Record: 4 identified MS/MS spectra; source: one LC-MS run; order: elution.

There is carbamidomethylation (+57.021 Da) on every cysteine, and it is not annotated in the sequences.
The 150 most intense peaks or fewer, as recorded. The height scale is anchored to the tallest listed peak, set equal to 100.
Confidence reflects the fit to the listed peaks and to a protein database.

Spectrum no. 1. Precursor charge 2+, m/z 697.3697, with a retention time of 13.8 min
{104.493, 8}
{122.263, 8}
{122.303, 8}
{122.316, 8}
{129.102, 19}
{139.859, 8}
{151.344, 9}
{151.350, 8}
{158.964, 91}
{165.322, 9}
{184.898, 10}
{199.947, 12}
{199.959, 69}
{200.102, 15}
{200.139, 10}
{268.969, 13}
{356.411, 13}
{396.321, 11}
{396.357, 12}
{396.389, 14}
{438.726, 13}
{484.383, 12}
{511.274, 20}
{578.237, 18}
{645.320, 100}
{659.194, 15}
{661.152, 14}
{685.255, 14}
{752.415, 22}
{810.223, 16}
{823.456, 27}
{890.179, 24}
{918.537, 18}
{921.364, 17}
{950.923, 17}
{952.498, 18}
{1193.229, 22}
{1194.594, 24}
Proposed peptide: AKQNEAQLHAQR [fairly high]
Modifications: none | Precursor error: +1.9 ppm | Backbone bonds with an ion: 5 of 11 | Protein match: Chromosome partition protein Smc (smc, A0A0B7GWL8)
What each peak is: 823.456: y7, 1194.594: y10, 752.415: y6, 511.274: y4, 952.498: y8, 200.139: b2

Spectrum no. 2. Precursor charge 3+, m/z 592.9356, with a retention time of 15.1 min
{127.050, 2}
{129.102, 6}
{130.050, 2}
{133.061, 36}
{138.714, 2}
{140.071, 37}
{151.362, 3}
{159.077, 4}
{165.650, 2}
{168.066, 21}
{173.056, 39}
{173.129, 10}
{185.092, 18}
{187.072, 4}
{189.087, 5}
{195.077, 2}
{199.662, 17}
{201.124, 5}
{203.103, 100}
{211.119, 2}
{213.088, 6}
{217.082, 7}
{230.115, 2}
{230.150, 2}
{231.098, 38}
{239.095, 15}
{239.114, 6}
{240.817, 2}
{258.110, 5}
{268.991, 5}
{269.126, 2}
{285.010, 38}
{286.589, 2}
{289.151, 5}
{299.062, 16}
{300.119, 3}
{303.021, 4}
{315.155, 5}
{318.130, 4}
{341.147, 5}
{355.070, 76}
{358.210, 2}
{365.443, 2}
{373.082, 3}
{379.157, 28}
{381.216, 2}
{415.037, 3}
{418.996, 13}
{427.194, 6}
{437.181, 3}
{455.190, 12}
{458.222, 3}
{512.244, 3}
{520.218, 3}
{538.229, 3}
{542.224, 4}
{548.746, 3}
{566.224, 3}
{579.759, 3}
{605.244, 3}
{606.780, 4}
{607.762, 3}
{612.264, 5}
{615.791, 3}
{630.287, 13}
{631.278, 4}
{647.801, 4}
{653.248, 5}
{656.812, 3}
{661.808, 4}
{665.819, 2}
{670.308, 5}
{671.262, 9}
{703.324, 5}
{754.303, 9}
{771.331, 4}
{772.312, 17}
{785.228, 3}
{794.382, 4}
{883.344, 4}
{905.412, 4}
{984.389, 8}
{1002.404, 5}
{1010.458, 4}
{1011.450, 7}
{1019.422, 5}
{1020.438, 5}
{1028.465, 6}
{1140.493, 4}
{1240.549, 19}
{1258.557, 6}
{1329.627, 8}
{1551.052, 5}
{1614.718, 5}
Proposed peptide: TESETHSETKQETVGN [high]
Modifications: none | Precursor error: +2.3 ppm | Backbone bonds with an ion: 8 of 15 | Protein match: Flagellar biosynthesis protein FlhA (flhA, A0A0B7H2X5)
What each peak is: 203.103: a2, 173.056: y2-NH3, 231.098: b2, 133.061: y1, 1240.549: b11-H2O, 772.312: b7, 455.190: internal-SETH, 754.303: b7-H2O, 984.389: b9-H2O, 1258.557: b11, 213.088: b2-H2O, 1002.404: b9, 289.151: y3, 606.780: y11-NH3^2+, 883.344: b8-H2O, 318.130: b3, 656.812: y12-H2O^2+, 458.222: internal-QETV, 300.119: b3-H2O, 358.210: internal-TKQ, 665.819: y12^2+

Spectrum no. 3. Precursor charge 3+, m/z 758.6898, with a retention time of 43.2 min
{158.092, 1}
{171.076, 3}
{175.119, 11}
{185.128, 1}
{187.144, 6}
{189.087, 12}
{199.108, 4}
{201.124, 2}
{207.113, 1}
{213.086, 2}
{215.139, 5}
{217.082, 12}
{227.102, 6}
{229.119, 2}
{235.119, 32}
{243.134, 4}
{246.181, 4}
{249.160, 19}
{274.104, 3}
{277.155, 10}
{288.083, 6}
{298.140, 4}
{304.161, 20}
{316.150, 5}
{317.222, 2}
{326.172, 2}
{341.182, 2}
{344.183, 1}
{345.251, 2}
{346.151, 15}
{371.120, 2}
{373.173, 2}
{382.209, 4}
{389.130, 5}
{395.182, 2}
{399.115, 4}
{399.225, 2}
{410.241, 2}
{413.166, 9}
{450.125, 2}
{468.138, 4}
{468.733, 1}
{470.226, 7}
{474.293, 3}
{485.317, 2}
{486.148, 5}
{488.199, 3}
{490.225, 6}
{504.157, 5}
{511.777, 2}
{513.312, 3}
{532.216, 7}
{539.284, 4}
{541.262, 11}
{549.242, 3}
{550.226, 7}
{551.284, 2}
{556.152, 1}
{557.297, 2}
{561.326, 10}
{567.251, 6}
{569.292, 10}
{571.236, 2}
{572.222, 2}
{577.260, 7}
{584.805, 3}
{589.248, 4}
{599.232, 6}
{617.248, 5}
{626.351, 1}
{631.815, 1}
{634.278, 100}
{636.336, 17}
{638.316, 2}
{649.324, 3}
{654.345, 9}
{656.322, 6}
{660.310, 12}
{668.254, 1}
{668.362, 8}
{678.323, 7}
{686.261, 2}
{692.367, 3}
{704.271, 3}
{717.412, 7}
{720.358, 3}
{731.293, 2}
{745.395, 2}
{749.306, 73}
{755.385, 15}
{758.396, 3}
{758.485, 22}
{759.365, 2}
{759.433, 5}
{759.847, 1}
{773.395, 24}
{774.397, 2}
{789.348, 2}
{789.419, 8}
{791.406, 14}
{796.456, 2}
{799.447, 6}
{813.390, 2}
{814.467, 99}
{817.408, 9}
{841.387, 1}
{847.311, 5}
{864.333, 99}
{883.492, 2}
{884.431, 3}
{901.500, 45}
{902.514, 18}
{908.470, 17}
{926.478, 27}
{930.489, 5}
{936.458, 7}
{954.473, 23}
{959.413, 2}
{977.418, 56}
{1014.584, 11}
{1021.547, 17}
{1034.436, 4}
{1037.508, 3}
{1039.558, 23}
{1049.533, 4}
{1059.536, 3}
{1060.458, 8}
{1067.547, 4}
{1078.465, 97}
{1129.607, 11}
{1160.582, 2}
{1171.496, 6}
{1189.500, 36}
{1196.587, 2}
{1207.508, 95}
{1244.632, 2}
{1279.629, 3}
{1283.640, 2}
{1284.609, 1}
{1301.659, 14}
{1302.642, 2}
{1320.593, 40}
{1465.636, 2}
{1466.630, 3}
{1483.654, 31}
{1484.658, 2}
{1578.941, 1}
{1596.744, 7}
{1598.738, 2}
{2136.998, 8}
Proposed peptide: HPEADKLYIETLDDGSGEER [high]
Modifications: none | Precursor error: +1.2 ppm | Backbone bonds with an ion: 16 of 19 | Protein match: Methionine--tRNA ligase (metG, A0A0B7GWC0)
What each peak is: 634.278: y6, 864.333: y8, 1078.465: y10, 1207.508: y11, 749.306: y7, 977.418: y9, 1320.593: y12, 1189.500: y11-H2O, 235.119: b2, 1483.654: y13, 926.478: a8, 773.395: b7-H2O, 1039.558: a9, 954.473: b8, 304.161: y2, 249.160: internal-LY-CO, 346.151: b3-H2O, 791.406: b7, 660.310: b6-H2O, 541.262: internal-PEADK, 175.119: y1, 277.155: internal-LY, 413.166: internal-PEAD, 654.345: internal-PEADKL, 2136.998: y19, 1060.458: y10-H2O, 577.260: y5, 678.323: b6, 550.226: b5, 532.216: b5-H2O, 1596.744: y14, 936.458: b8-H2O, 490.225: y4, 187.144: internal-TL-CO, 227.102: internal-PE, 288.083: internal-DDG, 215.139: internal-TL, 617.248: y6-NH3, 847.311: y8-NH3, 199.108: internal-PE-CO, 1049.533: b9-H2O, 1067.547: b9, 243.134: internal-IE, 298.140: internal-PEA, 1279.629: b11-H2O, 649.324: b11^2+, 1466.630: y13-NH3, 201.124: internal-LD-CO, 731.293: y7-H2O, 1196.587: b10, 1484.658: y13 iso1, 326.172: internal-IET-H2O, 1465.636: y13-H2O, 774.397: b7-H2O iso1, 229.119: internal-LD, 959.413: y9-H2O, 468.733: b8-H2O^2+, 344.183: internal-IET, 158.092: y1-NH3
Likely co-fragmented peptide: SEGDDLSPGVSEVVK (2+, m/z 759.37): 217.082: b2, 246.181: y2, 274.104: b3, 345.251: y3, 389.130: b4, 474.293: y4, 504.157: b5, 561.326: y5, 704.271: b7, 717.412: y7, 814.467: y8, 901.500: y9, 1014.584: y10, 1129.607: y11, 1244.632: y12, 1301.659: y13

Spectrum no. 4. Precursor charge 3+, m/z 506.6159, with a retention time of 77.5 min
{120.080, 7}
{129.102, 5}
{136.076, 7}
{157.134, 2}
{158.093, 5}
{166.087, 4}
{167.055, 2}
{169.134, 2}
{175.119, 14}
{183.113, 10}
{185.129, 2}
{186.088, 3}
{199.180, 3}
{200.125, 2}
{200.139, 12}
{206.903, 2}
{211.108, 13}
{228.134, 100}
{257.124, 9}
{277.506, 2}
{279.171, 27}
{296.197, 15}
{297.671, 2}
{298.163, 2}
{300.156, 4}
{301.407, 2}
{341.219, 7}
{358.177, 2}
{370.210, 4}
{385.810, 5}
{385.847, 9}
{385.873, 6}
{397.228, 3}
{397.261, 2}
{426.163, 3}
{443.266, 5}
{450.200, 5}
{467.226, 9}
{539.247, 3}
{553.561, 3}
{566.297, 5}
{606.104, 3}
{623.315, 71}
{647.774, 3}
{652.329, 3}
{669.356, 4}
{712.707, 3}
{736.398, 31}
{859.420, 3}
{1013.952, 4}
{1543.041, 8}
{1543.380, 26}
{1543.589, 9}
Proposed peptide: NAALLDALIGVYER [high]
Modifications: none | Precursor error: +0.6 ppm | Backbone bonds with an ion: 9 of 13 | Protein match: Glucose-6-phosphate isomerase (pgi, A0A0B7H033)
What each peak is: 623.315: y5, 736.398: y6, 175.119: y1, 467.226: y3, 257.124: b3, 136.076: imm. Y, 450.200: y3-NH3, 158.093: a2, 566.297: y4, 370.210: b4, 669.356: b7, 300.156: internal-LDA, 652.329: b7-NH3, 186.088: b2

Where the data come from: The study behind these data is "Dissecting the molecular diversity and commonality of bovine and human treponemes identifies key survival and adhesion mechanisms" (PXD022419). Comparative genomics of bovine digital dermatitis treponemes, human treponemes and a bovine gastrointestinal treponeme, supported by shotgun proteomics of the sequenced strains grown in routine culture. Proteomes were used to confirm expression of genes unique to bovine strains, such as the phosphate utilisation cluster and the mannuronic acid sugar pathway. Sample conditions: organism: Treponema phagedenis; material: cell pellet. Enzyme: trypsin. The peptides were measured on Q Exactive.